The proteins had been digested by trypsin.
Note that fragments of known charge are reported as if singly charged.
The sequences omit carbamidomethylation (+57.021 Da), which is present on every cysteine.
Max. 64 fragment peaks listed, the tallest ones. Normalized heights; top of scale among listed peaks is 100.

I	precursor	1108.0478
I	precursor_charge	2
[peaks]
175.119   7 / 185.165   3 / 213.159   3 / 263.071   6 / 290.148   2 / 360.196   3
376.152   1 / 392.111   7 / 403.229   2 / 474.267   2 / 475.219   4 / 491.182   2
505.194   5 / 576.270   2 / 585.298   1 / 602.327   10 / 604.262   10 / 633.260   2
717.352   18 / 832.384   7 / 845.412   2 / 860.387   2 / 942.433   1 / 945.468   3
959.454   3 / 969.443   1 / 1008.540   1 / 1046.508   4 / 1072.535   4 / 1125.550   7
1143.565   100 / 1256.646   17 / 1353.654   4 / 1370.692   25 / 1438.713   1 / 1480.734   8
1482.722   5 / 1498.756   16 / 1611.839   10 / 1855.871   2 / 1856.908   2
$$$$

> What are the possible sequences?
VIM(ox)DELQNLPTLDDQALDR (prob. 0.99)

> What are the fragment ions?
175.119 (y1+), 185.165 (a2+), 213.159 (b2+), 263.071 (internal-M(ox)D), 290.148 (y2+), 360.196 (b3+), 376.152 (internal-IM(ox)D), 392.111 (internal-M(ox)DE), 403.229 (y3+), 474.267 (y4+), 475.219 (b4+), 505.194 (internal-IM(ox)DE), 576.270 (a5+), 585.298 (y5-NH3+), 602.327 (y5+), 604.262 (b5+), 717.352 (b6+), 832.384 (y7+), 845.412 (b7+), 942.433 (b8-NH3+), 945.468 (y8+), 959.454 (b8+), 1008.540 (b9-CH4SO+), 1046.508 (y9+), 1072.535 (b9+), 1125.550 (y10-H2O+), 1143.565 (y10+), 1256.646 (y11+), 1353.654 (y12-NH3+), 1370.692 (y12+), 1480.734 (b13-H2O+), 1498.756 (b13+), 1611.839 (y14+), 1855.871 (y16+)

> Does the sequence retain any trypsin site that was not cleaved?
No missed cleavages.

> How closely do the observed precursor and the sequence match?
Against the calculated m/z of 1108.0492, the error is -1.2 ppm.